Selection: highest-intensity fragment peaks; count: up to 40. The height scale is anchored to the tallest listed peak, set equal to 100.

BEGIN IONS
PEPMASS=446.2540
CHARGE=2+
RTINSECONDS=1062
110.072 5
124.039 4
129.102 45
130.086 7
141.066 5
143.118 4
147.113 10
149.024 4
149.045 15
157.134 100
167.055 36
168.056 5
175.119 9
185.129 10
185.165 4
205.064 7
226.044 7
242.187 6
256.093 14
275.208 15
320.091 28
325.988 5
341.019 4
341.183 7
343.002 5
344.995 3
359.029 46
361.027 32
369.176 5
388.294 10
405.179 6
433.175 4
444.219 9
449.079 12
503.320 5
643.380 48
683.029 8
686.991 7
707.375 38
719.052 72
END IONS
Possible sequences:
1. AIGM(+15.99)DLKK, probability 99%
PTMs: oxidation on M4
Monoisotopic mass: 890.4895 Da
Mass error: +4.4 ppm
Precursor neutral mass: 890.493 Da
Order not shown by the fragments: A1-I2, G3-M4
Peak annotations: 147.113 [y1]; 275.208 [y2]; 388.294 [y3]; 503.320 [y4]; 707.375 [y6]; 185.129 [b2]; 129.102 [y1-H2O]; 130.086 [y1-NH3]; 643.380 [y6-CH4SO]; 157.134 [a2]; 320.091 [GM(+15.99)D internal]; 433.175 [IGM(+15.99)D internal]

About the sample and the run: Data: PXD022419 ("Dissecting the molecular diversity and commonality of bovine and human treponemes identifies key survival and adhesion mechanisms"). Comparative genomics of bovine digital dermatitis treponemes, human treponemes and a bovine gastrointestinal treponeme, supported by shotgun proteomics of the sequenced strains grown in routine culture. Proteomes were used to confirm expression of genes unique to bovine strains, such as the phosphate utilisation cluster and the mannuronic acid sugar pathway. The sample: material: cell pellet. The enzyme used for digestion was trypsin. What were the spectra measured on? Q Exactive.